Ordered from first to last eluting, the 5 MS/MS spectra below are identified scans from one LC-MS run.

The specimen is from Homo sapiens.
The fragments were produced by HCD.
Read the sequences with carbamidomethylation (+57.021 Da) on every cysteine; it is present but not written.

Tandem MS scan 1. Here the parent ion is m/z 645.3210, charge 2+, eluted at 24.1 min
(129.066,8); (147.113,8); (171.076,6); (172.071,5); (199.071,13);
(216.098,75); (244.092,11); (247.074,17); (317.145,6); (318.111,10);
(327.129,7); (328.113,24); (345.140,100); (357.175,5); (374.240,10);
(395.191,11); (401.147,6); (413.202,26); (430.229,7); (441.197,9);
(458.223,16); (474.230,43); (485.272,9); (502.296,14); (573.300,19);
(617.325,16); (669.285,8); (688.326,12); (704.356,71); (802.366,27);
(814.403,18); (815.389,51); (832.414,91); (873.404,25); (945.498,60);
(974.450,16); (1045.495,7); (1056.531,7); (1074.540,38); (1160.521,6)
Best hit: TNEIQSDQNLK (prob. 0.99)
PTMs: none
Matched intensity: 72%
Fragment matches: 147.113 (y1) | 199.071 (b2-NH3) | 216.098 (b2) | 244.092 (internal-NE) | 317.145 (a3) | 327.129 (b3-H2O) | 328.113 (b3-NH3) | 345.140 (b3) | 357.175 (internal-NEI) | 374.240 (y3) | 430.229 (a4) | 441.197 (b4-NH3) | 458.223 (b4) | 485.272 (y4-NH3) | 502.296 (y4) | 617.325 (y5) | 704.356 (y6) | 814.403 (y7-H2O) | 815.389 (y7-NH3) | 832.414 (y7) | 945.498 (y8) | 1056.531 (y9-H2O) | 1074.540 (y9)

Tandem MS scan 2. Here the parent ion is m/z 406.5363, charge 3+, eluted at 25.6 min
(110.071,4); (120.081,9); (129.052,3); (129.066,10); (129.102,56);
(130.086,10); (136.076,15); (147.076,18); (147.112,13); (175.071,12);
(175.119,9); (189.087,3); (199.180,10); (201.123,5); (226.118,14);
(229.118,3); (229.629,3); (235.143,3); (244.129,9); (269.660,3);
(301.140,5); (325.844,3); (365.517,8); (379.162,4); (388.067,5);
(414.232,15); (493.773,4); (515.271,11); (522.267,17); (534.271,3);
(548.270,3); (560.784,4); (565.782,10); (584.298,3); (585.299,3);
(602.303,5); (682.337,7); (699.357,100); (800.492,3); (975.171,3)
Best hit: SSTDKPSGPWR (prob. 0.99)
PTMs: none
Matched intensity: 52%
Fragment matches: 147.076 (a2) | 175.071 (b2) | 175.119 (y1) | 189.087 (internal-ST) | 229.629 (y3++) | 244.129 (internal-DK) | 414.232 (y7++) | 515.271 (y4) | 522.267 (y9++) | 565.782 (y10++) | 584.298 (y5-H2O) | 602.303 (y5) | 682.337 (y6-NH3) | 699.357 (y6)

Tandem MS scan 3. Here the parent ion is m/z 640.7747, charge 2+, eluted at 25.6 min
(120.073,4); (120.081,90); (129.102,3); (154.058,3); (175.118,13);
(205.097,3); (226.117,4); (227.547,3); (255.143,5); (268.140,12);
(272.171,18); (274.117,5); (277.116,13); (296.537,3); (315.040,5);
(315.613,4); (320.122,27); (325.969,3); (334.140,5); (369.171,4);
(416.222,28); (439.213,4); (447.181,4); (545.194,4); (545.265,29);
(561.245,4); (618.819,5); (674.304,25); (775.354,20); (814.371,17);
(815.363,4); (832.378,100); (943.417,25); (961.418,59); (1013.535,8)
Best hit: DGFEGTEEGSPR (prob. 0.99)
PTMs: none
Matched intensity: 80%
Fragment matches: 120.081 (imm F) | 175.118 (y1) | 205.097 (internal-GF) | 255.143 (y2-NH3) | 272.171 (y2) | 277.116 (internal-FE) | 320.122 (b3) | 334.140 (internal-GFE) | 416.222 (y4) | 545.265 (y5) | 674.304 (y6) | 775.354 (y7) | 814.371 (y8-H2O) | 832.378 (y8) | 961.418 (y9)

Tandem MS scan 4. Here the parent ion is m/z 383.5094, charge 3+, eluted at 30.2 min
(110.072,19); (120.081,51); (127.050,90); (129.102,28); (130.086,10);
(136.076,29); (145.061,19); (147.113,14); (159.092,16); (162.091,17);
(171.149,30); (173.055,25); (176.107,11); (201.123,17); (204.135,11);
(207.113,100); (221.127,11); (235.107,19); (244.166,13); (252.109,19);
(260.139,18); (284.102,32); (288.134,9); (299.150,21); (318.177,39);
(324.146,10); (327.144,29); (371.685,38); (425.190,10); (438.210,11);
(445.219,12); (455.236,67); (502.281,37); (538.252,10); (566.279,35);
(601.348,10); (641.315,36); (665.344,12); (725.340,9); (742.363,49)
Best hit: GDSFTWHNGK (prob. 0.99)
PTMs: none
Matched intensity: 61%
Fragment matches: 110.072 (imm H) | 120.081 (imm F) | 129.102 (y1-H2O) | 130.086 (y1-NH3) | 145.061 (a2) | 147.113 (y1) | 159.092 (imm W) | 173.055 (b2) | 204.135 (y2) | 207.113 (internal-SF-CO) | 235.107 (internal-SF) | 252.109 (internal-HN) | 260.139 (internal-TW-CO) | 288.134 (internal-TW) | 318.177 (y3) | 324.146 (internal-WH) | 371.685 (y6++) | 425.190 (internal-TWH) | 438.210 (y4-NH3) | 445.219 (y7++) | 455.236 (y4) | 641.315 (y5) | 725.340 (y6-NH3) | 742.363 (y6)

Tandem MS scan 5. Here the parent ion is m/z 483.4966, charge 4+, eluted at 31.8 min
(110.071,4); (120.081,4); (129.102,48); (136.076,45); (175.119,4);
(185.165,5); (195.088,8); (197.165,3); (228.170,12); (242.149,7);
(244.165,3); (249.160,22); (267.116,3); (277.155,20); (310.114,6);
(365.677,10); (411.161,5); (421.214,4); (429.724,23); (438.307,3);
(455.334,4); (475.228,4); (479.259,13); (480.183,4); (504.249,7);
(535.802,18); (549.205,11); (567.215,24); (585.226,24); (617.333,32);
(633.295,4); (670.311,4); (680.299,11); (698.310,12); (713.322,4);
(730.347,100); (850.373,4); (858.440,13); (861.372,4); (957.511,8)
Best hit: GHDTSSIYLVKPENTNR (prob. 0.99)
PTMs: none
Matched intensity: 82%
Fragment matches: 110.071 (imm H) | 136.076 (imm Y) | 175.119 (y1) | 195.088 (b2) | 228.170 (internal-VK) | 249.160 (internal-IY-CO) | 277.155 (internal-IY) | 310.114 (b3) | 365.677 (y6++) | 411.161 (b4) | 421.214 (y7-NH3++) | 429.724 (y7++) | 438.307 (internal-LVKP) | 479.259 (y8++) | 480.183 (b5-H2O) | 504.249 (y4) | 535.802 (y9++) | 567.215 (b6-H2O) | 585.226 (b6) | 617.333 (y10++) | 633.295 (y5) | 670.311 (a7) | 680.299 (b7-H2O) | 698.310 (b7) | 713.322 (y6-NH3) | 730.347 (y6) | 858.440 (y7) | 861.372 (b8) | 957.511 (y8)